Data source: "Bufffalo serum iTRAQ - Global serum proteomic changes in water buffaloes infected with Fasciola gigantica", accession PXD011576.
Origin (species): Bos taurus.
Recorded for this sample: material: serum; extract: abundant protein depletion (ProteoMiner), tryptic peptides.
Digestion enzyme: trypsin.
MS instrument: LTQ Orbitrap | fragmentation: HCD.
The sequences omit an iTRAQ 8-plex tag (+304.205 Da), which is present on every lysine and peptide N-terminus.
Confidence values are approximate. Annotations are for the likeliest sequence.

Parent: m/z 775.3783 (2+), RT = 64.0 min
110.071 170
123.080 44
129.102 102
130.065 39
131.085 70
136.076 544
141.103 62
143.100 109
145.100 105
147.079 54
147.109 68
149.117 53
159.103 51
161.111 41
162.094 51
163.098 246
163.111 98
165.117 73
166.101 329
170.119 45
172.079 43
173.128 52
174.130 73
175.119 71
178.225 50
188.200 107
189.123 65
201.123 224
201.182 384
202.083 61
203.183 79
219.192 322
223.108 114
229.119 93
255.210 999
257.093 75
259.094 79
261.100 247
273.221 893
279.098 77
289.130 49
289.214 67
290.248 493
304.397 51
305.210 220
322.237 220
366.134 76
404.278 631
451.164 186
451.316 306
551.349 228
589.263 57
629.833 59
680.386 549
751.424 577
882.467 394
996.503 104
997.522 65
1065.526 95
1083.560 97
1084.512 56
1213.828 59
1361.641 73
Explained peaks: 189.123 = y2 +LG | 404.278 = b1 +V | 551.349 = b2 +F | 680.386 = b3 +E | 751.424 = b4 +A | 882.467 = b5 +M | 996.503 = b6 +N | 1083.560 = b7 +S | 1361.641 = b9 +YD | 1065.526 = b7-18 | 136.076 = imm(Y) | 305.210 = intact tag
Best candidate: VFEAMNSYDLG
Confidence: very high
Modifications: only the fixed ones
Mass error: -1.1 ppm
Share of listed intensity explained: 32%
Precursor neutral mass: 1548.742 Da